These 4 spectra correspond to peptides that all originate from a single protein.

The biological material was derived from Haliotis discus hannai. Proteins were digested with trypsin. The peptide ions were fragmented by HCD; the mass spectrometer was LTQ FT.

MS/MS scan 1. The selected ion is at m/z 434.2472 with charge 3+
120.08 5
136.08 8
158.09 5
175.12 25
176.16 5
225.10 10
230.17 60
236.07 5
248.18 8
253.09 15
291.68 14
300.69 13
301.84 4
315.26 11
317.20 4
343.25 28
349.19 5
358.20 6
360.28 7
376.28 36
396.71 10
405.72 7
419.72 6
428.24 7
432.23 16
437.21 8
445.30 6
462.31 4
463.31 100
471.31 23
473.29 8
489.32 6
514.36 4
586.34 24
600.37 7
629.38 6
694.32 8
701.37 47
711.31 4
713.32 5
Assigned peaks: 376.28 = y1+, 463.31 = y2+, 600.37 = y3+, 300.69 = y3++, 358.20 = y4++, 343.25 = b1+, 471.31 = b2+, 586.34 = b3+, 701.37 = b4+, 419.72 = b5++, 445.30 = y2-H2O+, 291.68 = y3-H2O++, 349.19 = y4-H2O++, 315.26 = a1+, 428.24 = parent-H2O+++, 225.10 = int(HS), 253.09 = int(DH), 230.17 = cleaved tag
Top hit: [TMT6plex]-LQN[Deamidated]DHSK[TMT6plex], probability 99%

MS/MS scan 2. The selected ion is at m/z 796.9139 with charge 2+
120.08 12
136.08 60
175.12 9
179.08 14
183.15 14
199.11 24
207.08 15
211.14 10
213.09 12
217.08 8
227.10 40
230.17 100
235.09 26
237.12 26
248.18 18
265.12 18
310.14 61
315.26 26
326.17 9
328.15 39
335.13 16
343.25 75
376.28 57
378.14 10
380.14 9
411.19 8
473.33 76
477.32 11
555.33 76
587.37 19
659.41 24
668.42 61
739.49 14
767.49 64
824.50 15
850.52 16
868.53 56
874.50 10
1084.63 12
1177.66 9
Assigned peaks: 235.09 = y2+, 343.25 = b1+, 555.33 = b3+, 668.42 = b4+, 767.49 = b5+, 868.53 = b6+, 217.08 = y2-H2O+, 380.14 = y3-H2O+, 850.52 = b6-H2O+, 1177.66 = b9-H2O+, 315.26 = a1+, 739.49 = a5+, 199.11 = int(TP), 213.09 = int(PD), 227.10 = int(PE), 237.12 = int(TY-CO), 265.12 = int(TY), 310.14 = int(TPE-H2O), 326.17 = int(PDL), 328.15 = int(TPE), 136.08 = imm Y, 230.17 = cleaved tag
Top hit: [TMT6plex]-LPDLVTPETYTD, probability 99%

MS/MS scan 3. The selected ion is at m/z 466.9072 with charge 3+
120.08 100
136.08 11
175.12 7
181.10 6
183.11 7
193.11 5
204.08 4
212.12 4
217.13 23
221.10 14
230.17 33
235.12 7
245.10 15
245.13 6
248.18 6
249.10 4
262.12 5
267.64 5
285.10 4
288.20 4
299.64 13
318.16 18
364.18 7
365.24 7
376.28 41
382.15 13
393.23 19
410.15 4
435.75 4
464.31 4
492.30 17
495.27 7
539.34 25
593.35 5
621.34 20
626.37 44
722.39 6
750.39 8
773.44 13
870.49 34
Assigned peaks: 376.28 = y1+, 539.34 = y2+, 626.37 = y3+, 773.44 = y4+, 870.49 = y5+, 435.75 = y5++, 245.13 = b2+, 495.27 = y6-H2O++, 217.13 = a2+, 235.12 = int(HP), 245.10 = int(PM[Oxidation]), 285.10 = int(M[Oxidation]H), 382.15 = int(PM[Oxidation]H), 120.08 = imm F, 136.08 = imm Y, 230.17 = cleaved tag
Top hit: FPM[Oxidation]HPFSYK[TMT6plex], probability 90%; alternatively FP[Oxidation]MHPFSYK[TMT6plex], probability 5%
Same sequence; the site is what is uncertain.

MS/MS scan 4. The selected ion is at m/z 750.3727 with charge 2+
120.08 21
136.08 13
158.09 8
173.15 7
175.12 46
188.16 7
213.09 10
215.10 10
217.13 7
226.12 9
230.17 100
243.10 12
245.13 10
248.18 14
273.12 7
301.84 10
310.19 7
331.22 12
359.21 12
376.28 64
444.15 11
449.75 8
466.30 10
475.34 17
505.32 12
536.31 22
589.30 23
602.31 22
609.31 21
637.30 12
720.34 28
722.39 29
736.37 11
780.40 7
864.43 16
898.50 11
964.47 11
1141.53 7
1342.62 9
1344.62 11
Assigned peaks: 175.12 = y1+, 780.40 = y6+, 1141.53 = y9+, 359.21 = b1+, 589.30 = b3+, 720.34 = b4+, 964.47 = b6+, 158.09 = y1-NH3+, 273.12 = y2-NH3+, 331.22 = a1+, 120.08 = imm F, 230.17 = cleaved tag
Top hit: [TMT6plex]-ETEMPFVFDR, probability 99%

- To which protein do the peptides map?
  Hemocyanin type 1 (A0A7R6RYX0).